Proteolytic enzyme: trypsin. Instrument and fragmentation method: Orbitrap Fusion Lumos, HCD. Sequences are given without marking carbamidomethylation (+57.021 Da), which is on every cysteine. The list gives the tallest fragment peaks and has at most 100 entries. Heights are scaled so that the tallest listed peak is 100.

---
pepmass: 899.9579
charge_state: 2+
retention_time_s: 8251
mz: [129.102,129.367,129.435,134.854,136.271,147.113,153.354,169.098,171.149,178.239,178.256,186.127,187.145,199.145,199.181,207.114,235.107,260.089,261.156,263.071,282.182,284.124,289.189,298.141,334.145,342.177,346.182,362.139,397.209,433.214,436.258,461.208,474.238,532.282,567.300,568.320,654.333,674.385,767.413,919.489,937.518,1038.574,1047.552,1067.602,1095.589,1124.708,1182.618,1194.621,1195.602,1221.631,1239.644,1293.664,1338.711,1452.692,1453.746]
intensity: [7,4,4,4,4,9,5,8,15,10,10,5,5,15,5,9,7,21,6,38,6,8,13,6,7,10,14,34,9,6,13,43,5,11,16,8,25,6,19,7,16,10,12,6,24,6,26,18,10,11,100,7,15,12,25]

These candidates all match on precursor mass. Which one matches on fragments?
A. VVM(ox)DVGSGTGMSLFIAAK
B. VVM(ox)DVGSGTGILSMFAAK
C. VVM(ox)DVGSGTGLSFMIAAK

Best fit: B
The b and y ions that match come to 12 for A, 16 for B and 13 for C.

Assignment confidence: 99%
Fragment assignments: y13 at 1239.644, b4 at 461.208, M(ox)D internal at 263.071, VM(ox)D internal at 362.139, y12 at 1182.618, y15 at 1453.746, y6 at 654.333, y11 at 1095.589, y7 at 767.413, y9 at 937.518, y5 at 567.300, b2 at 199.145, y14 at 1338.711, a2 at 171.149, b3 at 346.182, y4 at 436.258, y3 at 289.189, y13-H2O at 1221.631, y10 at 1038.574, b4-CH4SO at 397.209, y1 at 147.113, y1-H2O at 129.102, b3-CH4SO at 282.182, a4 at 433.214